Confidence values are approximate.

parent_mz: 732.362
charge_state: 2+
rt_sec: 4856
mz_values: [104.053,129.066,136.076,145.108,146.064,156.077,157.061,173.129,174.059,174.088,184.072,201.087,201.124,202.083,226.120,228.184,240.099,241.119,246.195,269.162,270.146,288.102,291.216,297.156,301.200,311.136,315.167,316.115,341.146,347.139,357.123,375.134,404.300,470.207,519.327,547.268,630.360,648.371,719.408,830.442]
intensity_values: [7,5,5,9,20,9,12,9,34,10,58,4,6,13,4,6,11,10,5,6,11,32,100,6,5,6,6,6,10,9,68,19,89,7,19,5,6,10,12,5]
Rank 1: (+42.01)-MNSLEQAEDLK(+144.10) (99%)
Chemical formula: C58[13C]3H102N15[15N]O23S
Calculated mass: 1462.7095 Da
Backbone bonds with an ion: 8 of 10
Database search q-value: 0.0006
Organism: Homo sapiens
Peak labels: 104.05 [immonium M], 146.06 [a1+], 173.13 [internal SL-CO], 174.06 [b1+], 174.09 [internal NS-CO], 184.07 [internal NS-H2O], 201.09 [internal AE], 201.12 [internal SL], 202.08 [internal NS], 288.10 [b2+], 291.22 [y1+], 297.16 [internal NSL-H2O], 315.17 [internal NSL], 316.12 [internal AED], 347.14 [a3+], 357.12 [b3-H2O+], 375.13 [b3+], 404.30 [y2+], 470.21 [b4-H2O+], 519.33 [y3+], 630.36 [y4-H2O+], 648.37 [y4+], 719.41 [y5+], 830.44 [y6-NH3+]

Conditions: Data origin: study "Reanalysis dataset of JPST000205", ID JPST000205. Taxon: Homo sapiens. Cleavage enzyme: trypsin. Recorded on LTQ Orbitrap Velos.